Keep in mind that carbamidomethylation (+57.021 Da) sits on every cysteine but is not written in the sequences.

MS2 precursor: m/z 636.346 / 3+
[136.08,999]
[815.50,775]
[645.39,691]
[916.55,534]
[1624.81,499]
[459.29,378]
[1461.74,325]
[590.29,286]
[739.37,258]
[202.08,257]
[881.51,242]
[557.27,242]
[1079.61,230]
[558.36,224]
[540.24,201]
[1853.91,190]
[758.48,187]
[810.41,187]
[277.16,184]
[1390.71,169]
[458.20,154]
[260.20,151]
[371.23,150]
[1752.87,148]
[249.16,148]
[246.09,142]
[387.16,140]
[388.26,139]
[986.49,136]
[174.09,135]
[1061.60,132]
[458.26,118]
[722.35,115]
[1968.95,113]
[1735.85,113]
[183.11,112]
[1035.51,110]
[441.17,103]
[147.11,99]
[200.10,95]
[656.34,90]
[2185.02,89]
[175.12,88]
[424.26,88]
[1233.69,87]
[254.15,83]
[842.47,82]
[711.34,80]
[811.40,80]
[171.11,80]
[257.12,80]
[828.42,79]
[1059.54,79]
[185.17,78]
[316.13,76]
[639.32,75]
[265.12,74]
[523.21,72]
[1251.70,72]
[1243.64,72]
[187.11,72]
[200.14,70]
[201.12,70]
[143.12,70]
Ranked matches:
1. NSNAAVVTAYTGLSVAQLK, very strong
Modifications: none | Calculated mass: 1906.0160 Da | Matched intensity: 66% | Bond coverage: 16 of 18 | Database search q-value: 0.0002 | From protein: Large ribosomal subunit protein uL10 (rplJ, A0ABY3Z5P5) | Organism: Streptomyces rimosus
Fragment matches:
[136.08,999] <immonium Y>
[815.50,775] <y8>
[645.39,691] <y6>
[916.55,534] <y9>
[1624.81,499] <none>
[459.29,378] <y4>
[1461.74,325] <none>
[590.29,286] <none>
[739.37,258] <b8-H2O>
[202.08,257] <b2>
[881.51,242] <none>
[557.27,242] <b6>
[1079.61,230] <y10>
[558.36,224] <y5>
[540.24,201] <b6-NH3>
[1853.91,190] <none>
[758.48,187] <y7>
[810.41,187] <b9-H2O>
[277.16,184] <none>
[1390.71,169] <none>
[458.20,154] <b5>
[260.20,151] <y2>
[371.23,150] <y3-NH3>
[1752.87,148] <none>
[249.16,148] <none>
[246.09,142] <none>
[387.16,140] <b4>
[388.26,139] <y3>
[986.49,136] <none>
[174.09,135] <a2>
[1061.60,132] <y10-H2O>
[458.26,118] <none>
[722.35,115] <none>
[1968.95,113] <none>
[1735.85,113] <none>
[183.11,112] <int. VT-H2O>
[1035.51,110] <none>
[441.17,103] <b5-NH3>
[147.11,99] <y1>
[200.10,95] <int. AQ>
[656.34,90] <b7>
[2185.02,89] <none>
[175.12,88] <none>
[424.26,88] <none>
[1233.69,87] <y12-H2O>
[254.15,83] <none>
[842.47,82] <none>
[711.34,80] <none>
[811.40,80] <b9-NH3>
[171.11,80] <int. AV>
[257.12,80] <int. NAA>
[828.42,79] <b9>
[1059.54,79] <none>
[185.17,78] <none>
[316.13,76] <b3>
[639.32,75] <b7-NH3>
[265.12,74] <int. YT>
[523.21,72] <none>
[1251.70,72] <y12>
[1243.64,72] <none>
[187.11,72] <int. SV>
[200.14,70] <none>
[201.12,70] <int. VT>
[143.12,70] <int. AV-CO>

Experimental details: In terms of species, the sample is from Streptomyces rimosus subsp. rimosus. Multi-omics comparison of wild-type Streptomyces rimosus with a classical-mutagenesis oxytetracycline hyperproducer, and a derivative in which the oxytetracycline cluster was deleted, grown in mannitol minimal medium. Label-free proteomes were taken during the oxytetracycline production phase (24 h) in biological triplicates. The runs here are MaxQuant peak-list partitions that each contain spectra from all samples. Sample details: material: cells. The enzyme used for digestion was trypsin. Note that the instrument was Q Exactive HF. Peaks come from MaxQuant's processed lists, in which most multiply charged fragments are given as 1+.